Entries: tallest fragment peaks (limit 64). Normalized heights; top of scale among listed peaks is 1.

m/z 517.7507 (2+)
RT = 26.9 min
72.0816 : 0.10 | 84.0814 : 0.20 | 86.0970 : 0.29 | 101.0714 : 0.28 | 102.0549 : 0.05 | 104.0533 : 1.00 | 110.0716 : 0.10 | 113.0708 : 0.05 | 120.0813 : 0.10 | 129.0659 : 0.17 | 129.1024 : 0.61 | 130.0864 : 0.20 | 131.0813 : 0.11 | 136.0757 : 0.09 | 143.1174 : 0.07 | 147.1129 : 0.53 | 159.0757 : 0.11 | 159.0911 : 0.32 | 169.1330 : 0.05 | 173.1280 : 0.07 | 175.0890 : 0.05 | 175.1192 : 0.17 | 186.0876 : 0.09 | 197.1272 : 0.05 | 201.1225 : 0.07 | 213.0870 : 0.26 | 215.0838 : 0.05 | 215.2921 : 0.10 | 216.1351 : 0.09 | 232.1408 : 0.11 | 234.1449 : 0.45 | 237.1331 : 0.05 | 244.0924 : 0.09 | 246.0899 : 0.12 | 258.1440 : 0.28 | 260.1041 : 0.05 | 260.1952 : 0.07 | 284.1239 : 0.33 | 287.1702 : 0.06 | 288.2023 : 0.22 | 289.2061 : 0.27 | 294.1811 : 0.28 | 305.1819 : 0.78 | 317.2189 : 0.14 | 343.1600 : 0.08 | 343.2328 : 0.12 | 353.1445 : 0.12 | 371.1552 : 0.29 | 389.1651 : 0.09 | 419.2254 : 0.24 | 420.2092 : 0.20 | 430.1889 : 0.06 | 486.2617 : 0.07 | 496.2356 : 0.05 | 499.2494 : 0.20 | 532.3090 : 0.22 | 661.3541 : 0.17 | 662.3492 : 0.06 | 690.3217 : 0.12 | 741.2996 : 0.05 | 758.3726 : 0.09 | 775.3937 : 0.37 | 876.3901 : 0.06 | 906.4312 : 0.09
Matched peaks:
147.1129  y1
234.1449  y2
305.1819  y3
419.2254  y4
532.3090  y5
661.3541  y6
775.3937  y7
906.4312  y8
129.0659  b2
260.1041  b3
129.1024  y1-H2O
130.0864  y1-NH3
216.1351  y2-H2O
287.1702  y3-H2O
258.1440  y5-NH3(2+)
758.3726  y7-NH3
101.0714  a2
131.0813  internal AS-CO
159.0757  internal AS
186.0876  internal NA
244.0924  internal NE
246.0899  internal MN
84.0814  immonium K-NH3
86.0970  immonium L/I
102.0549  immonium E
104.0533  immonium M
Leading candidate: GAMNEINASK 0.99
Chemical formula: C41H71N13O16S | Monoisotopic mass: 1033.4862 Da | Precursor error: +0.6 ppm | Explained intensity: 59% | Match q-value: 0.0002 | Protein: Flagellar associated protein (Esi_0126_0019, D8LDT0) | Location: 227-236

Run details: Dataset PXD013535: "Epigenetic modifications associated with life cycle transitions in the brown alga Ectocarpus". Sample origin: Ectocarpus siliculosus. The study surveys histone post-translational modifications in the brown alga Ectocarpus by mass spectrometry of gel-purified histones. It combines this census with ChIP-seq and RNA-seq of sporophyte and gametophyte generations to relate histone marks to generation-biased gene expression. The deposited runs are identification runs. The sample: strain: Ec32; material: histones from isolated nuclei; extract: acid-extracted histones, SDS-PAGE gel band, protease digest. Proteolytic enzyme: trypsin. These are HCD spectra acquired on Q Exactive HF-X.